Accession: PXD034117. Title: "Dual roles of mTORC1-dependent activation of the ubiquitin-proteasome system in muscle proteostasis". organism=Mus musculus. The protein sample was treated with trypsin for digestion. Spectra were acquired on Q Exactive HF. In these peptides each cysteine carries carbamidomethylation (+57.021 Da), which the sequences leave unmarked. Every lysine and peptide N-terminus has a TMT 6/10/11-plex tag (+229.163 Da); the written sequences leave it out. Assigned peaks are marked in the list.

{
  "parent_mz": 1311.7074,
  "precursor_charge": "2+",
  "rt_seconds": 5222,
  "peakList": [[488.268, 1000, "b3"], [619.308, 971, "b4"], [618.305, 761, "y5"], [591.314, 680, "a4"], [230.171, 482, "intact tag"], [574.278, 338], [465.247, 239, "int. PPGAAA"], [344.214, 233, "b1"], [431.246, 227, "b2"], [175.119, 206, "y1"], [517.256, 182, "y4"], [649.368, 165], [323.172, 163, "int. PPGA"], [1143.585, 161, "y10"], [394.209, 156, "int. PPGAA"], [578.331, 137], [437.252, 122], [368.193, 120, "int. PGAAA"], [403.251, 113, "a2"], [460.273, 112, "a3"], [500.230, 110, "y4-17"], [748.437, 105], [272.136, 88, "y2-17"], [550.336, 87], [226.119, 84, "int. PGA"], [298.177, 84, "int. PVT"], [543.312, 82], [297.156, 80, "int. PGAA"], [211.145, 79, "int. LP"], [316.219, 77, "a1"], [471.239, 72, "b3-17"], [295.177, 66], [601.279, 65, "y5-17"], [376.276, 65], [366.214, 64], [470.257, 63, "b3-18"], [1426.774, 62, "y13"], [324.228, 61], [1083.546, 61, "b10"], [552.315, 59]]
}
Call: NSGMPPGAAAIAVLPVTLDTPMNR - 90%
Mods: only the fixed ones
Elemental formula: C111[13C]4H193N30[15N]O34S2
Mass error: +5.0 ppm
Source protein: Dihydropteridine reductase (Qdpr, Q8BVI4)
Organism: Mus musculus
Observed mass: 2621.400 Da
Order taken from the database: P5-A10, A12-L14, P15-D19, P21-N23